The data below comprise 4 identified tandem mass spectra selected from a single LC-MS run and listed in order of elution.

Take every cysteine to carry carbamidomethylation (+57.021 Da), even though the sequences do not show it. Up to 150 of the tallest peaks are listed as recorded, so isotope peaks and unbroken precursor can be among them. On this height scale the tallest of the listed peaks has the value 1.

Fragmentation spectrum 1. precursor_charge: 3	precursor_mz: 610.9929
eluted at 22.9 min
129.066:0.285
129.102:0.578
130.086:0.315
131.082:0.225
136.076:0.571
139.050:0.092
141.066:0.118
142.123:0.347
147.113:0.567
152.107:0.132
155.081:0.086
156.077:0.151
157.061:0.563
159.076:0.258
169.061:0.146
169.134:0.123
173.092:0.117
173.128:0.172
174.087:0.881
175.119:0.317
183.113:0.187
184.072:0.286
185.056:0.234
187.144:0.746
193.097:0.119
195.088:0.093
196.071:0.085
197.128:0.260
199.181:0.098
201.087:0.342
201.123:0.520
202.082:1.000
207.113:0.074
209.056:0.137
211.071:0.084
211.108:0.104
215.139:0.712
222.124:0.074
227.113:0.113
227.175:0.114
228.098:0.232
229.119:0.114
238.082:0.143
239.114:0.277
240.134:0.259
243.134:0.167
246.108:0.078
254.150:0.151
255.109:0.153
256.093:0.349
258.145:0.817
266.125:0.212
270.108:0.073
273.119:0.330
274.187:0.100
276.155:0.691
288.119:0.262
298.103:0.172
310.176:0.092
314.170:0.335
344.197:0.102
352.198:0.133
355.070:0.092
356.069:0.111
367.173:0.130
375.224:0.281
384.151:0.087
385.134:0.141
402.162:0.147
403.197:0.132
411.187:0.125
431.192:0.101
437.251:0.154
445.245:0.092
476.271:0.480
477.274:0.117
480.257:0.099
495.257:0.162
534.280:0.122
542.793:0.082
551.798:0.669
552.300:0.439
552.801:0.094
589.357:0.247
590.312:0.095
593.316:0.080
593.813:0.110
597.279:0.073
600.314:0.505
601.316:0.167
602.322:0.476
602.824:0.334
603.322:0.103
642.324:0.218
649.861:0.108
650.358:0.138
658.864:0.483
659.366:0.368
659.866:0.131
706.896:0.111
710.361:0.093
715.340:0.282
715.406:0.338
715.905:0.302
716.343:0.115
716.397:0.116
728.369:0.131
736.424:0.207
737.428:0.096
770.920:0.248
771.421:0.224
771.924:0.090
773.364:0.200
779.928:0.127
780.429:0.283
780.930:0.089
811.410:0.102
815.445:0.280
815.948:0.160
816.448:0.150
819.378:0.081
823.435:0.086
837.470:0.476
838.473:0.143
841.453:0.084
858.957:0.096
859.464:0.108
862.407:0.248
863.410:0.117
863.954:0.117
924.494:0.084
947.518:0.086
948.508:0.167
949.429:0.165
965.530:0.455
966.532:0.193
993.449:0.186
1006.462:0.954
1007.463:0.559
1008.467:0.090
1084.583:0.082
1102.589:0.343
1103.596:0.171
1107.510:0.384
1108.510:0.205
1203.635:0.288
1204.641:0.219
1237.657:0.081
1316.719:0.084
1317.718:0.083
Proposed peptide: NSAEILTHQTFLTVEK
Confidence: 99%
Competing matches: none in contention
Molecular formula: C81H131N21O27; Monoisotopic mass: 1829.9523 Da; Error: +2.5 ppm; Measured neutral mass: 1829.957 Da
Annotated peaks: y1-H2O = 129.10, y1-NH3 = 130.09, internal SA-CO = 131.08, internal SA-H2O = 141.07, y1 = 147.11, internal SA = 159.08, internal AE-CO = 173.09, internal TV-CO = 173.13, a2 = 174.09, internal TV-H2O = 183.11, b2-H2O = 184.07, b2-NH3 = 185.06, internal LT-CO = 187.14, internal LT-H2O = 197.13, internal IL-CO = 199.18, internal AE = 201.09, internal TV = 201.12, b2 = 202.08, internal VE-H2O = 211.11, internal LT = 215.14, internal IL = 227.18, internal VE = 229.12, internal TH = 239.11, internal EI = 243.13, b3-H2O = 255.11, b3-NH3 = 256.09, y2-H2O = 258.15, internal HQ = 266.13, internal SAE-H2O = 270.11, b3 = 273.12, y2 = 276.16, internal SAE = 288.12, internal AEI = 314.17, internal LTH = 352.20, internal THQ = 367.17, y3 = 375.22, b4-H2O = 384.15, b4-NH3 = 385.13, b4 = 402.16, y4 = 476.27, y4 M+1 = 477.27, internal LTHQ = 480.26, y9-H2O 2+ = 542.79, y9 2+ = 551.80, y9 2+ M+1 = 552.30, y9 2+ M+2 = 552.80, y5 = 589.36, y10-H2O 2+ = 593.32, y10-NH3 2+ = 593.81, y10 2+ = 602.32, y10 2+ M+1 = 602.82, y10 2+ M+2 = 603.32, y11-H2O 2+ = 649.86, y11-H2O 2+ M+1 = 650.36, y11 2+ = 658.86, y11 2+ M+1 = 659.37, y11 2+ M+2 = 659.87, y12-NH3 2+ = 706.90, y12 2+ = 715.41, y12 2+ M+1 = 715.91, y6 = 736.42, y6 M+1 = 737.43, y13-H2O 2+ = 770.92, y13-H2O 2+ M+1 = 771.42, y13-H2O 2+ M+2 = 771.92, y13 2+ = 779.93, y14 2+ = 815.45, y14 2+ M+1 = 815.95, y14 2+ M+2 = 816.45, y7 = 837.47, y7 M+1 = 838.47, y15 2+ = 858.96, y15 2+ M+1 = 859.46, y8-H2O = 947.52, y8-NH3 = 948.51, y8 = 965.53, y8 M+1 = 966.53, y9-H2O = 1084.58, y9 = 1102.59, y9 M+1 = 1103.60, y10 = 1203.64, y10 M+1 = 1204.64, y11 = 1316.72, y11 M+1 = 1317.72

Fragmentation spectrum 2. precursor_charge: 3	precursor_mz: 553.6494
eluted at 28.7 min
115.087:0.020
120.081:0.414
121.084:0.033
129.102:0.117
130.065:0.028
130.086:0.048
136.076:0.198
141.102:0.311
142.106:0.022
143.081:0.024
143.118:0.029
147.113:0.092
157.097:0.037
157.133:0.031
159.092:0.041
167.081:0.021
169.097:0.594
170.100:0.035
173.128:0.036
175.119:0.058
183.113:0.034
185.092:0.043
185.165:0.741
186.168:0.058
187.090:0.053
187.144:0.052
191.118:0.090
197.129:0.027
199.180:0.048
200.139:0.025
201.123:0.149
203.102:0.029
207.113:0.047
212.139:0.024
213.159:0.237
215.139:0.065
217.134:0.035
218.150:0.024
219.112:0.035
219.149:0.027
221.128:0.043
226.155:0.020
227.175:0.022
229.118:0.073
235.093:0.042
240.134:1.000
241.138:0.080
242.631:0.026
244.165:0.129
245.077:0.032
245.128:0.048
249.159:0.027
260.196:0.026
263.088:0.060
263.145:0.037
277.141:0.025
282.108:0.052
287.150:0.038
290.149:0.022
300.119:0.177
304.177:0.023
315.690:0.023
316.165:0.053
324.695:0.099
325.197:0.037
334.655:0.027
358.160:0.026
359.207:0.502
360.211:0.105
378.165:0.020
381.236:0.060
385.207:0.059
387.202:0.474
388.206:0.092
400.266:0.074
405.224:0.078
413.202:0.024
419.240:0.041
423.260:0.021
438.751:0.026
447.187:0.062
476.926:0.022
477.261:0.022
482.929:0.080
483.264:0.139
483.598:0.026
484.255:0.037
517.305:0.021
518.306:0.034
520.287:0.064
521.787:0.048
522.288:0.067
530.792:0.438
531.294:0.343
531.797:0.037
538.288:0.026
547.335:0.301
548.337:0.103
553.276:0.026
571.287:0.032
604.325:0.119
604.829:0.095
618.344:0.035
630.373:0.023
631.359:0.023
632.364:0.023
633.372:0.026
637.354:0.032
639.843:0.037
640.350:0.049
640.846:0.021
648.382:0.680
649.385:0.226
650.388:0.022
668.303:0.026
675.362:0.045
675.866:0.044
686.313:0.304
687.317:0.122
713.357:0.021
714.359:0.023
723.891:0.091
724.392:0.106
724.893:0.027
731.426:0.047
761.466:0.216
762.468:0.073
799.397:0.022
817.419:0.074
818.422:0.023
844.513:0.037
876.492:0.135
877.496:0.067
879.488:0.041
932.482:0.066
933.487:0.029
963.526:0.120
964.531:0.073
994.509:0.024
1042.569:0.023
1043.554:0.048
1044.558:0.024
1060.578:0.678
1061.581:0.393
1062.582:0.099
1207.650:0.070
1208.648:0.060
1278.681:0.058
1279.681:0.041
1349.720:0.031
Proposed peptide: VLPAAFPSDITFRPK
Confidence: 99%
Competing matches: none in contention
Molecular formula: C79H123N19O20; Monoisotopic mass: 1657.9192 Da; Error: +4.3 ppm; Measured neutral mass: 1657.926 Da
Annotated peaks: internal AA-CO = 115.09, imm. F = 120.08, imm. F M+1 = 121.08, y1-H2O = 129.10, y1-NH3 = 130.09, internal PA-CO = 141.10, internal PA-CO M+1 = 142.11, internal AA = 143.08, y1 = 147.11, internal PS-CO = 157.10, internal PS-H2O = 167.08, internal PA = 169.10, internal PA M+1 = 170.10, internal PS = 185.09, a2 = 185.17, a2 M+1 = 186.17, internal IT-CO = 187.14, internal AF-CO = 191.12, internal IT-H2O = 197.13, internal DI-CO = 201.12, b2 = 213.16, internal IT = 215.14, internal FP-CO = 217.13, internal AF = 219.11, y2-H2O = 226.16, internal DI = 229.12, internal PAA = 240.13, internal PAA M+1 = 241.14, y2 = 244.17, internal FP = 245.13, internal PSD-H2O = 282.11, internal AAF = 290.15, internal PSD = 300.12, internal FR = 304.18, y5-H2O 2+ = 315.69, internal AFP = 316.17, y5 2+ = 324.70, y5 2+ M+1 = 325.20, y6 2+ = 381.24, internal PAAF = 387.20, internal PAAF M+1 = 388.21, y3 = 400.27, internal TFR = 405.22, internal PSDI = 413.20, y7 2+ = 438.75, internal FPSD = 447.19, y13 3+ = 482.93, y13 3+ M+1 = 483.26, y13 3+ M+2 = 483.60, internal PAAFP = 484.26, internal ITFR = 518.31, y9-H2O 2+ = 521.79, y9 2+ = 530.79, y9 2+ M+1 = 531.29, y9 2+ M+2 = 531.80, y4 = 547.34, y4 M+1 = 548.34, internal PAAFPS = 571.29, y10 2+ = 604.33, y10 2+ M+1 = 604.83, y5-H2O = 630.37, y5-NH3 = 631.36, y11 2+ = 639.84, y11 2+ M+1 = 640.35, y11 2+ M+2 = 640.85, y5 = 648.38, y5 M+1 = 649.39, y5 M+2 = 650.39, y12 2+ = 675.36, y12 2+ M+1 = 675.87, y13 2+ = 723.89, y13 2+ M+1 = 724.39, y13 2+ M+2 = 724.89, y6 = 761.47, y6 M+1 = 762.47, y7 = 876.49, y7 M+1 = 877.50, y8 = 963.53, y8 M+1 = 964.53, y9-H2O = 1042.57, y9-NH3 = 1043.55, y9-NH3 M+1 = 1044.56, y9 = 1060.58, y9 M+1 = 1061.58, y9 M+2 = 1062.58, y10 = 1207.65, y10 M+1 = 1208.65, y11 = 1278.68, y11 M+1 = 1279.68, y12 = 1349.72

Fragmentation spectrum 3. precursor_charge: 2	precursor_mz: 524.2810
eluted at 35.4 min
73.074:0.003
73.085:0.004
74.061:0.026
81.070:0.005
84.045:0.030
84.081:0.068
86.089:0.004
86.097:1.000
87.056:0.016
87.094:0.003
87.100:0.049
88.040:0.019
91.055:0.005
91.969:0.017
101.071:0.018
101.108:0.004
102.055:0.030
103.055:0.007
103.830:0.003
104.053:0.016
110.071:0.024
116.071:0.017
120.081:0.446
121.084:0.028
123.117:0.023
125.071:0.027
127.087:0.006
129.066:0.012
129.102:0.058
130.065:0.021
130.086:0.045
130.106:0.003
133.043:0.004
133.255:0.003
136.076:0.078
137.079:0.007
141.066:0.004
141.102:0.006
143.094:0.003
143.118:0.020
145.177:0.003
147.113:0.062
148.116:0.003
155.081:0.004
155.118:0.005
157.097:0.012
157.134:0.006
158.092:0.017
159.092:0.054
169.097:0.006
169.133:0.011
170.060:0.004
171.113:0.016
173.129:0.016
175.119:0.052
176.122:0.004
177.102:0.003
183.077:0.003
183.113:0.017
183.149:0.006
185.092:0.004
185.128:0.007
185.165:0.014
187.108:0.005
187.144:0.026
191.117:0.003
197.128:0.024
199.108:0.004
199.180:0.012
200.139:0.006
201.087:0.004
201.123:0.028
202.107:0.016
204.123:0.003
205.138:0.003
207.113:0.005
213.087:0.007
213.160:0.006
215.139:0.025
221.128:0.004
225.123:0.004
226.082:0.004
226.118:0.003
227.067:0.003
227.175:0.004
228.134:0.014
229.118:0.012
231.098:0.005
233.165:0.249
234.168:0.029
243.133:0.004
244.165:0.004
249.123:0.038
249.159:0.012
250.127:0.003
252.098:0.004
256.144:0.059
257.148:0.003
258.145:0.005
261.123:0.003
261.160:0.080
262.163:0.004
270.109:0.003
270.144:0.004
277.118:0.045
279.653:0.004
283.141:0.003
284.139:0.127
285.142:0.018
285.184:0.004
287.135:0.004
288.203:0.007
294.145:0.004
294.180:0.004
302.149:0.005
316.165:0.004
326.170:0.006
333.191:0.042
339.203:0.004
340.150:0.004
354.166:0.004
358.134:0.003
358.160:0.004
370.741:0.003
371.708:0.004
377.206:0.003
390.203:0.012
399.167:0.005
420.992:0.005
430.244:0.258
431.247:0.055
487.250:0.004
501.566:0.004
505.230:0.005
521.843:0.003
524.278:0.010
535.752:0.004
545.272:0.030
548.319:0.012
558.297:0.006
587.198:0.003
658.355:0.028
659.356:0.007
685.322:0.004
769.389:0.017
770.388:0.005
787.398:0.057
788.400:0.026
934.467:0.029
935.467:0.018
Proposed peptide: IFEIDPWK
Confidence: 99%
Competing matches: none in contention
Molecular formula: C52H74N10O13; Monoisotopic mass: 1046.5437 Da; Error: +3.6 ppm; Measured neutral mass: 1046.547 Da
Annotated peaks: imm. E-H2O = 84.05, imm. K-NH3 = 84.08, imm. L/I = 86.10, imm. L/I M+1 = 87.10, imm. D = 88.04, imm. K = 101.11, imm. E = 102.06, imm. F = 120.08, imm. F M+1 = 121.08, y1-H2O = 129.10, y1-NH3 = 130.09, y1-H2O M+1 = 130.11, y1 = 147.11, y1 M+1 = 148.12, imm. W = 159.09, internal DP-CO = 185.09, internal ID-CO = 201.12, internal DP = 213.09, internal EI-CO = 215.14, internal EI-H2O = 225.12, internal ID = 229.12, a2 = 233.17, a2 M+1 = 234.17, internal EI = 243.13, internal FE-CO = 249.12, internal FE-CO M+1 = 250.13, internal PW-CO = 256.14, internal PW-CO M+1 = 257.15, b2 = 261.16, b2 M+1 = 262.16, internal FE = 277.12, internal PW = 284.14, internal PW M+1 = 285.14, y2-NH3 = 316.17, internal IDP = 326.17, y2 = 333.19, internal EID-H2O = 340.15, internal EID = 358.16, b3 = 390.20, internal DPW = 399.17, y3 = 430.24, y3 M+1 = 431.25, internal FEID = 505.23, precursor 2+ = 524.28, y4 = 545.27, y5 = 658.36, y5 M+1 = 659.36, y6-H2O = 769.39, y6-H2O M+1 = 770.39, y6 = 787.40, y6 M+1 = 788.40, y7 = 934.47, y7 M+1 = 935.47

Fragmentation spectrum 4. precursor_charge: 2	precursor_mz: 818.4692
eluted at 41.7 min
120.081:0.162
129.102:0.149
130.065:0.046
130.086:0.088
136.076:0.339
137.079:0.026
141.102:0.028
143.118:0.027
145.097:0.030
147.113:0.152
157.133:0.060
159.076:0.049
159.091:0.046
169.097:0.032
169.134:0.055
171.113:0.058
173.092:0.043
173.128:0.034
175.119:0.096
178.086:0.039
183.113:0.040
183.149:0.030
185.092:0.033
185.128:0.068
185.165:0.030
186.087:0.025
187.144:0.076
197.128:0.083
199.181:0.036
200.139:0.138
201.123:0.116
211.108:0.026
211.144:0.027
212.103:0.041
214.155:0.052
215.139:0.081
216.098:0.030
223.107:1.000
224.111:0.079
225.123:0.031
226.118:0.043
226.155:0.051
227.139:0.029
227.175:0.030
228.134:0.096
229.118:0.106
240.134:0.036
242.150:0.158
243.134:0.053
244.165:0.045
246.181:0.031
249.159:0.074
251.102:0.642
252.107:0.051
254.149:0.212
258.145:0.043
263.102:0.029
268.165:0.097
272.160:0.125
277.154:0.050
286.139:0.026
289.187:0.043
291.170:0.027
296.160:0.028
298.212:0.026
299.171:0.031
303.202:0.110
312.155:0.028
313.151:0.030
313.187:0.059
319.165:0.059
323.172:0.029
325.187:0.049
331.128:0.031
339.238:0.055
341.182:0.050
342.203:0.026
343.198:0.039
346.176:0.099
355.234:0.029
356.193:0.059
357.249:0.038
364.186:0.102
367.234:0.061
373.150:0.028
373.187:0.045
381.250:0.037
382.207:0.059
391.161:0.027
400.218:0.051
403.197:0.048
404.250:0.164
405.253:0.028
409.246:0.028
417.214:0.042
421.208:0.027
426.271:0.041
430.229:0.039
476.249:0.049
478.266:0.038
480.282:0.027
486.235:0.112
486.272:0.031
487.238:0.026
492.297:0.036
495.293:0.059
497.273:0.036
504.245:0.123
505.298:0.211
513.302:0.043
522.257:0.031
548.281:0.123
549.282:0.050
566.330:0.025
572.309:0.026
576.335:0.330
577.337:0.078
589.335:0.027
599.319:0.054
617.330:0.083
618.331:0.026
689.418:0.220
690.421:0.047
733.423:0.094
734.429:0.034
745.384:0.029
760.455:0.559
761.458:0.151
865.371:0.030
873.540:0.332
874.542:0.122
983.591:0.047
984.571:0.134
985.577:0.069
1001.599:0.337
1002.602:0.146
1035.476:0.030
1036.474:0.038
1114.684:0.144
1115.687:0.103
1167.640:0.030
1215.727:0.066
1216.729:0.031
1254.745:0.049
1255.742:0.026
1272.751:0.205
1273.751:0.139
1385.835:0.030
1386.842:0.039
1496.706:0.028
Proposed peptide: SYLGTLQIAIATTGVK
Confidence: 99%
Competing matches: none in contention
Molecular formula: C74H126N18O23; Monoisotopic mass: 1634.9243 Da; Error: -0.3 ppm; Measured neutral mass: 1634.924 Da
Annotated peaks: y1-H2O = 129.10, y1-NH3 = 130.09, imm. Y = 136.08, imm. Y M+1 = 137.08, internal LG-CO = 143.12, internal AT-CO = 145.10, y1 = 147.11, internal IA-CO = 157.13, internal GT = 159.08, internal LG = 171.11, internal AT = 173.09, internal IA = 185.13, internal TL-CO = 187.14, internal TL-H2O = 197.13, internal LQ-CO = 214.16, internal TL = 215.14, a2 = 223.11, a2 M+1 = 224.11, internal TGV-H2O = 240.13, internal LQ = 242.15, y2 = 246.18, internal YL-CO = 249.16, b2 = 251.10, b2 M+1 = 252.11, internal LGT-H2O = 254.15, internal TGV = 258.15, internal LGT = 272.16, internal YL = 277.15, internal IAI = 298.21, y3 = 303.20, internal QIA = 313.19, internal TLQ-H2O = 325.19, internal TLQ = 343.20, b3-H2O = 346.18, internal LQI = 355.23, b3 = 364.19, internal GTLQ = 400.22, b4-H2O = 403.20, y4 = 404.25, y4 M+1 = 405.25, b4 = 421.21, internal LQIA = 426.27, y10-H2O 2+ = 492.30, b5-H2O = 504.25, y5 = 505.30, b5 = 522.26, y6 = 576.34, y6 M+1 = 577.34, b6-H2O = 617.33, b6-H2O M+1 = 618.33, y7 = 689.42, y7 M+1 = 690.42, b7-H2O = 745.38, y8 = 760.46, y8 M+1 = 761.46, y9 = 873.54, y9 M+1 = 874.54, y10-H2O = 983.59, y10-NH3 = 984.57, y10-NH3 M+1 = 985.58, y10 = 1001.60, y10 M+1 = 1002.60, y11 = 1114.68, y11 M+1 = 1115.69, y12 = 1215.73, y12 M+1 = 1216.73, y13-H2O = 1254.75, y13-H2O M+1 = 1255.74, y13 = 1272.75, y13 M+1 = 1273.75, y14 = 1385.84, y14 M+1 = 1386.84

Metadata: Digestion enzyme: trypsin. Setup: Q Exactive, HCD.